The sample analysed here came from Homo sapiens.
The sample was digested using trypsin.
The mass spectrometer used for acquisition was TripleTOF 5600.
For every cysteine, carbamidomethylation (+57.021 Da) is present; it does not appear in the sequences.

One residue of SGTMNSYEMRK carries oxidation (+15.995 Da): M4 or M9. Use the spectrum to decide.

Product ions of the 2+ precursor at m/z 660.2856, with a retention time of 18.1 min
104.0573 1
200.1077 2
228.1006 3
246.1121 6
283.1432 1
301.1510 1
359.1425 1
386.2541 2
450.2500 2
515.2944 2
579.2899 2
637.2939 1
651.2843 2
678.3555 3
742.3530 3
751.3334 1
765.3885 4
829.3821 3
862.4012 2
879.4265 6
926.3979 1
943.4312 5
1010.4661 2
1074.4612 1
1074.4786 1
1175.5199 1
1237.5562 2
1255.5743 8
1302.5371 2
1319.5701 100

A modification at M9 accounts for y5 at 742.3530, y6 at 829.3821 and y7 at 943.4312, whereas one at M4 does not. The site is M9, that is, SGTMNSYEM(+15.99)RK.

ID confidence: 99%
Identified fragments:
  228.1006 b3-H2O
  246.1121 b3
  359.1425 b4-H2O
  386.2541 y3-CH4SO
  450.2500 y3
  515.2944 y4-CH4SO
  579.2899 y4
  651.2843 parent-H2O²⁺
  678.3555 y5-CH4SO
  742.3530 y5
  765.3885 y6-CH4SO
  829.3821 y6
  926.3979 y7-NH3
  943.4312 y7
  1074.4786 y8
  1175.5199 y9
  1319.5701 parent